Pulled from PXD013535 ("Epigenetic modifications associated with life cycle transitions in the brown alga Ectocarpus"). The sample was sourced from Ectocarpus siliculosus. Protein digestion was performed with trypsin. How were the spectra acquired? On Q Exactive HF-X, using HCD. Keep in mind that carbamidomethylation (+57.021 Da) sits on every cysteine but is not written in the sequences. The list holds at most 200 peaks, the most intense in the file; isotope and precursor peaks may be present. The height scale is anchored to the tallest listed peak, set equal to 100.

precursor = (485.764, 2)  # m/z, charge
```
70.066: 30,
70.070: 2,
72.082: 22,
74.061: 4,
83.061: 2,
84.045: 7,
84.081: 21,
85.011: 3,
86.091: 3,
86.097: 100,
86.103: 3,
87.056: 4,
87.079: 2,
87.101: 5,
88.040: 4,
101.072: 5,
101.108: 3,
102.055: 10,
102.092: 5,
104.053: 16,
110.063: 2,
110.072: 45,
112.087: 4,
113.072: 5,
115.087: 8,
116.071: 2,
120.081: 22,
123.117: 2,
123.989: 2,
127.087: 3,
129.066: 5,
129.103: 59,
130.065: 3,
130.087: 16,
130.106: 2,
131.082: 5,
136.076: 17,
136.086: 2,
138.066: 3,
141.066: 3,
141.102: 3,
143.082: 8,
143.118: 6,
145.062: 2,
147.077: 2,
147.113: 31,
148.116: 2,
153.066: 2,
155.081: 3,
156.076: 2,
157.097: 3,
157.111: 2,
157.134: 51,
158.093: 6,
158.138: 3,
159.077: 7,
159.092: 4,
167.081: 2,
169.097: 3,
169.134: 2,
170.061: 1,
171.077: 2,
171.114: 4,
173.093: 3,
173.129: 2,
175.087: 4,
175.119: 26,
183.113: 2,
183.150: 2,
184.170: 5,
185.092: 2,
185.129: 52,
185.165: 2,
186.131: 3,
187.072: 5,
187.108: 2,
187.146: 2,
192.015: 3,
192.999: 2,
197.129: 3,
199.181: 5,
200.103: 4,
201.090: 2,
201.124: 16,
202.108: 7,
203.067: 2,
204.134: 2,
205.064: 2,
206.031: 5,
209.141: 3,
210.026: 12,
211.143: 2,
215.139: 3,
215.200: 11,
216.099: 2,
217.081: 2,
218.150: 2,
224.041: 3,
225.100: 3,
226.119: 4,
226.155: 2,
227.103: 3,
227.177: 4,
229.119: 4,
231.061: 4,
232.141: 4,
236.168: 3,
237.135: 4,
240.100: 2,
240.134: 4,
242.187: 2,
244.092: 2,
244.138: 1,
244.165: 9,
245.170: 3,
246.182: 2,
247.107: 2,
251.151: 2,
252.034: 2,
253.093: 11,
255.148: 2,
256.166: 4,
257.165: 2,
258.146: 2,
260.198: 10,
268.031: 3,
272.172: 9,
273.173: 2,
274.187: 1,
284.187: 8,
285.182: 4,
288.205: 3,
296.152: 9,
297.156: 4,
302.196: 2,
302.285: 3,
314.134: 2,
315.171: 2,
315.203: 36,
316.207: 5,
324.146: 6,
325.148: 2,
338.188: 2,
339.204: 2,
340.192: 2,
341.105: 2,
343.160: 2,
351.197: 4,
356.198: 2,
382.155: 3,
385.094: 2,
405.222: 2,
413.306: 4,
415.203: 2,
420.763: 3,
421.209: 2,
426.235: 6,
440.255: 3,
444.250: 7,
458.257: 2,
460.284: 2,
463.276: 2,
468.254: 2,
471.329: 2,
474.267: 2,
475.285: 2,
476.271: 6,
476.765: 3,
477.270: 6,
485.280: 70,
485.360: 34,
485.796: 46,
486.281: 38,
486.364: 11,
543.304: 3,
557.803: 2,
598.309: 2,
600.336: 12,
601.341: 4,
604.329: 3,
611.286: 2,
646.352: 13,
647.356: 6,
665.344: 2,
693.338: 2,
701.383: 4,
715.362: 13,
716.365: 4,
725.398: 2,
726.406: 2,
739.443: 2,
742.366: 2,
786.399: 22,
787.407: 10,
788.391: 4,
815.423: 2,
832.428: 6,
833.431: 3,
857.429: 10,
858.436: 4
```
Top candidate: LAADGVEPAK (firm)
Modified residues: none
Molecular formula: C42H71N11O15
Monoisotopic mass: 969.5131 Da
Bonds covered: 8 of 9
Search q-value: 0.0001
Protein's organism: Ectocarpus siliculosus
Ions assigned:
70.066  immonium P
72.082  immonium V
84.045  immonium E-H2O
84.081  immonium K-NH3
86.097  immonium L/I
88.040  immonium D
101.108  immonium K
102.055  immonium E
115.087  int(AA-CO)
129.103  y1-H2O
130.087  y1-NH3
130.106  y1-H2O isotope
141.102  int(PA-CO)
143.082  int(AA)
147.113  y1
148.116  y1 isotope
157.097  int(GV)
157.134  a2
158.138  a2 isotope
159.077  int(AD-CO)
169.097  int(PA)
185.129  b2
186.131  b2 isotope
187.072  int(AD)
201.124  y2-NH3
218.150  y2
227.103  int(EP)
229.119  int(VE)
244.092  int(ADG)
256.166  b3
315.203  y3
316.207  y3 isotope
343.160  int(ADGV)
426.235  y4-H2O
444.250  y4
600.336  y6
601.341  y6 isotope
715.362  y7
716.365  y7 isotope
786.399  y8
787.407  y8 isotope
857.429  y9
858.436  y9 isotope